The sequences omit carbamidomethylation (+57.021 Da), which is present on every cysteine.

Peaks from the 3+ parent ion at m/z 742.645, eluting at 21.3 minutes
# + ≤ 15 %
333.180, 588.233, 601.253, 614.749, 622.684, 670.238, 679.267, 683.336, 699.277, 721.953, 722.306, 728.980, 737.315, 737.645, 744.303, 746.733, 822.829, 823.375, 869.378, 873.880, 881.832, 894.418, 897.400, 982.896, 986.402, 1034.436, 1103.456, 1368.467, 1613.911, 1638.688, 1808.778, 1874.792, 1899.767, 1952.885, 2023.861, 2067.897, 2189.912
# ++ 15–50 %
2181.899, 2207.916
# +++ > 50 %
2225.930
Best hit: SADGSAVIQSYNDATCGTAGTR and an aluminium ion in place of three protons (+23.958 Da), position not fixed by the fragments
Chance of being right: 40%
Runners-up: nothing close
Neutral mass: 2224.913 Da
Peak assignments: 2225.930 (precursor), 1638.688 (y15), 823.375 (y8), 1034.436 (y20 2+), 869.378 (y16 2+), 1808.778 (y17), 699.277 (y13 2+), 894.418 (y9), 683.336 (b8-H2O), 2067.897 (y20)

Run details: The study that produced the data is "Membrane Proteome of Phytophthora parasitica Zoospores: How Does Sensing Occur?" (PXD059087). The sample was sourced from Phytophthora nicotianae. Conditions of this sample: material: zoospore cell body membrane fraction; time: zoospore stage; medium: V8 liquid medium, then 2% water agar for 7 days, zoospores released in water; extract: membrane-enriched (Mem-PER), SDS-PAGE gel band in-gel tryptic digest. Proteins were subjected to digestion with trypsin. Instrument = timsTOF Pro.